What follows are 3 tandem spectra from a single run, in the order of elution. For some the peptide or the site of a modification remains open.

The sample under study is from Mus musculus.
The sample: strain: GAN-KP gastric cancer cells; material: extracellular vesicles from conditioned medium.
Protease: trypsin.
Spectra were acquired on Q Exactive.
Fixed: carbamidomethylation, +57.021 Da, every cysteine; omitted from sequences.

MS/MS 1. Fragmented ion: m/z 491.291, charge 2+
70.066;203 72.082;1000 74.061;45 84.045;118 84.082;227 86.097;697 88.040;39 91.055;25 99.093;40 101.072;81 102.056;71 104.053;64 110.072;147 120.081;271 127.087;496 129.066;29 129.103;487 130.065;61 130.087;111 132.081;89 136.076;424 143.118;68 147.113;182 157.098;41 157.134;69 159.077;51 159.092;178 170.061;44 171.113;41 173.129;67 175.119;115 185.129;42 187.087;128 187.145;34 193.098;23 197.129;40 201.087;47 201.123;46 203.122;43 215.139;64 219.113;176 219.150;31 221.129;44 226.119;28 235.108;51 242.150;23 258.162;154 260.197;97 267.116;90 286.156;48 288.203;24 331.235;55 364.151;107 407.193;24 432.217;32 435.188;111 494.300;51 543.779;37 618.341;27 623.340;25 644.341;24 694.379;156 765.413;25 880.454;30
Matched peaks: none
Assignment: not identified

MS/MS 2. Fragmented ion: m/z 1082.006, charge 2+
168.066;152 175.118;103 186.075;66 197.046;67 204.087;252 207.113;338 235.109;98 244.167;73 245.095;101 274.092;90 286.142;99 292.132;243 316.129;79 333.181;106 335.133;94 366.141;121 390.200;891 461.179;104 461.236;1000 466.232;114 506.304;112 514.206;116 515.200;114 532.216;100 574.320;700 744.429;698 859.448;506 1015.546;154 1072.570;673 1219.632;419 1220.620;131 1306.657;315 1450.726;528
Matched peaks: none
Assignment: none found

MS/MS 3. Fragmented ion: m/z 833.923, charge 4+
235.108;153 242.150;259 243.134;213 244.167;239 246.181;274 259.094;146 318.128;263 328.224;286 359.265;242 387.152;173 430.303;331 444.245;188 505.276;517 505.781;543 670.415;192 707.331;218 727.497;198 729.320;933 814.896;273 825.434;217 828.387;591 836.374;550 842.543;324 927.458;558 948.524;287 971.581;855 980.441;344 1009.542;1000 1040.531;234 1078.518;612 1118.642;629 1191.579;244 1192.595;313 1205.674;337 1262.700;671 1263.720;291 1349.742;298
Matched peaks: none
Assignment: not identified